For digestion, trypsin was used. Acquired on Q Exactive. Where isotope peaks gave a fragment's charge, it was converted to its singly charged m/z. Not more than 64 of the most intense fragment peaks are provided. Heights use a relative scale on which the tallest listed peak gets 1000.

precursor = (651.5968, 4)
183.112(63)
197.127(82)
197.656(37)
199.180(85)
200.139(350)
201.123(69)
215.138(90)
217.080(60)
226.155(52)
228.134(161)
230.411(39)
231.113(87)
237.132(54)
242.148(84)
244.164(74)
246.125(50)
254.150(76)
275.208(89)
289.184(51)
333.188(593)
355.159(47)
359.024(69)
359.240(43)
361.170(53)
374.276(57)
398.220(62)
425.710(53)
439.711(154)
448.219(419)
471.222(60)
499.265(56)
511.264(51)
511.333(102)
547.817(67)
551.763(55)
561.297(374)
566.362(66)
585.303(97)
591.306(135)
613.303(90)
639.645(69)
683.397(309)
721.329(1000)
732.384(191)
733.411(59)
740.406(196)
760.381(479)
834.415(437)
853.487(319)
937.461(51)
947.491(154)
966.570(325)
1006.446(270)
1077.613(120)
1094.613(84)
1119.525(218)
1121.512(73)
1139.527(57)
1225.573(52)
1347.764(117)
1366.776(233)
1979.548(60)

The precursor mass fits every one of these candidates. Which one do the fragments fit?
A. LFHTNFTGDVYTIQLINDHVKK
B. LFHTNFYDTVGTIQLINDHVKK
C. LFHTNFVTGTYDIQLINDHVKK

The answer is B.

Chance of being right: 0.99
Fragment ions: y2 at 275.208; y3 at 374.276; b3 at 398.220; b4 at 499.265; y4 at 511.333; y9(2+) at 547.817; b5 at 613.303; y12(2+) at 683.397; a6 at 732.384; y6 at 740.406; b6 at 760.381; y7 at 853.487; y8 at 966.570; y9-17 at 1077.613; y9 at 1094.613; b9-18 at 1121.512; b9 at 1139.527; y12-18 at 1347.764